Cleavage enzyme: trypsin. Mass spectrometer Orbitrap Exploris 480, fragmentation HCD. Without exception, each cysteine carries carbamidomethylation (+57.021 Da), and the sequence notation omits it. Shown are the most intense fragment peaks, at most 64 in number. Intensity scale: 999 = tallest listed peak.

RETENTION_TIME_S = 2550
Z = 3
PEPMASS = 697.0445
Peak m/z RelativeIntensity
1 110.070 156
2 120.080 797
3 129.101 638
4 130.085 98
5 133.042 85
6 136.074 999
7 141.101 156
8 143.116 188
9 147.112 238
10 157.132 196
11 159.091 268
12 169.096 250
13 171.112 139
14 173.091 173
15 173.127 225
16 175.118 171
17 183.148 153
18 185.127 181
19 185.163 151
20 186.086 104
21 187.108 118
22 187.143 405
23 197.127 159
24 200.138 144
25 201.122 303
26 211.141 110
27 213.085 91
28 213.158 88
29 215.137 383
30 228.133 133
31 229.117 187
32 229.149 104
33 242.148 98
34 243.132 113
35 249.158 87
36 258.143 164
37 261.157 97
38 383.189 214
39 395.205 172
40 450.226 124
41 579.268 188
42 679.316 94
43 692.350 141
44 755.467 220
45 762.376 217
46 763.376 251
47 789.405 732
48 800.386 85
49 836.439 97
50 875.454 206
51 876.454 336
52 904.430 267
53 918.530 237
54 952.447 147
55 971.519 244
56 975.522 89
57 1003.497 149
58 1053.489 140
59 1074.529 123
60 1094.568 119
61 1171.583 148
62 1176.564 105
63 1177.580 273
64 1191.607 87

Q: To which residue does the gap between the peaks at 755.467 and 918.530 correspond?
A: With a residue mass of 163.063, tyrosine (Y) matches the gap of 163.063.

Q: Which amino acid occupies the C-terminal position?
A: Arginine, i.e. R.

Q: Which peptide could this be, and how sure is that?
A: KITELGIYPAVDPLESTSR [99%]

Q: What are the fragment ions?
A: 175.118 (y1), 450.226 (y4), 579.268 (y5), 692.350 (y6), 789.405 (y7), 395.205 (y7 2+), 904.430 (y8), 1003.497 (y9), 1074.529 (y10), 1171.583 (y11), 755.467 (b7), 918.530 (b8), 383.189 (int PAVD), 136.074 (imm(Y))

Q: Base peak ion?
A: The peak at m/z 136.074 is imm(Y): the immonium ion of tyrosine.

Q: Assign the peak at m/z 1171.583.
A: The m/z 1171.583 peak is y11, meaning the last 11 residues (PAVDPLESTSR), charge 1+.

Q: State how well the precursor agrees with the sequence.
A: m/z calculated: 697.0440. Resulting error: +0.7 ppm.

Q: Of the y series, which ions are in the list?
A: y1, y4, y5, y6, y7, y8, y9, y10 and y11.